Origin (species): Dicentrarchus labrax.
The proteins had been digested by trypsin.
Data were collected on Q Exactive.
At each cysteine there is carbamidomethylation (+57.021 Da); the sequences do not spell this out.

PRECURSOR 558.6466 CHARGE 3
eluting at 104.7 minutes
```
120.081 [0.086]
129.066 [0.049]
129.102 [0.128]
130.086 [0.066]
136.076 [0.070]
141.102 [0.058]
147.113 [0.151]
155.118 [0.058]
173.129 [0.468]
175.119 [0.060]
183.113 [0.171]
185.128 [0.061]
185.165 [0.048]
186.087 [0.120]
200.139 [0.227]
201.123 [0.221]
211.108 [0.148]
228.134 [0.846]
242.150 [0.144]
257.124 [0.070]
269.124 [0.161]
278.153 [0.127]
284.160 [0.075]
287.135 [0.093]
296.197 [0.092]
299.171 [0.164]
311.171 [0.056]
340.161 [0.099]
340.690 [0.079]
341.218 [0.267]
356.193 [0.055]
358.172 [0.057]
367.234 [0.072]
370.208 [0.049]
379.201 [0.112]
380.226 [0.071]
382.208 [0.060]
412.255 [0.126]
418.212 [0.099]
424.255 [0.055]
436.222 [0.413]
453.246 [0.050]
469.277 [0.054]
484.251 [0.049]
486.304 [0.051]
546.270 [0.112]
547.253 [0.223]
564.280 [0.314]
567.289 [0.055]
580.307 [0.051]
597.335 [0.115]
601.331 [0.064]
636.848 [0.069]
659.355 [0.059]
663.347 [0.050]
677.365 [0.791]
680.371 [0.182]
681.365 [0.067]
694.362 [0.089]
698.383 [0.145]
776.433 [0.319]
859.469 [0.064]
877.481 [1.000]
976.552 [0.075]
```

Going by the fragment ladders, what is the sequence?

The precursor sits at m/z 558.6466 with charge 3+, so the neutral mass is 1672.918 Da.

The y ladder begins at 19.018 (water plus a proton) and is read from the C-terminus:
y1 147.113: +128.095 = K
y2 278.153: +131.040 = M
y3 379.201: +101.048 = T
y4 436.222: +57.021 = G
y5 564.280: +128.058 = Q
y6 677.365: +113.085 = L/I
y7 776.433: +99.068 = V
y8 877.481: +101.048 = T
y9 976.552: +99.071 = V
How far from the last y ion to MH+? 697.37 = a gap that this step does not resolve

The b series goes from the N-terminus, and its starting value is a proton (1.007):
b2 228.134: +227.127 = tentatively A + R, or L/I + N, or Q + V, order unknown
b3 341.218: +113.084 = L/I
b4 412.255: +71.037 = A
b5 469.277: +57.022 = G
b6 597.335: +128.058 = Q
b7 698.383: +101.048 = T

Partial sequence: <227.127>LAGQTVTVLQGTMK. L stands for leucine or isoleucine, which have the same mass.

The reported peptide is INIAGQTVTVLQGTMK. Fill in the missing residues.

227.127 = IN (calculated 227.127)
Calculated mass 1672.918 Da; observed 1672.918 Da.

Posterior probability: 99%
Fragment ions: 129.066: int(AG), 129.102: y1-H2O+, 130.086: y1-NH3+, 147.113: y1+, 173.129: int(TV-CO), 183.113: int(TV-H2O), 185.128: int(IA), 186.087: int(GQ), 200.139: a2+, 201.123: int(TV), 211.108: b2-NH3+, 228.134: b2+, 242.150: int(LQ), 257.124: int(AGQ), 269.124: int(GQT-H2O), 278.153: y2+, 287.135: int(GQT), 299.171: int(NIA), 341.218: b3+, 356.193: int(NIAG), 358.172: int(AGQT), 370.208: int(IAGQ), 379.201: y3+, 412.255: b4+, 418.212: y4-H2O+, 436.222: y4+, 469.277: b5+, 546.270: y5-H2O+, 547.253: y5-NH3+, 564.280: y5+, 580.307: b6-NH3+, 597.335: b6+, 659.355: y6-H2O+, 677.365: y6+, 680.371: b7-H2O+, 698.383: b7+, 776.433: y7+, 859.469: y8-H2O+, 877.481: y8+, 976.552: y9+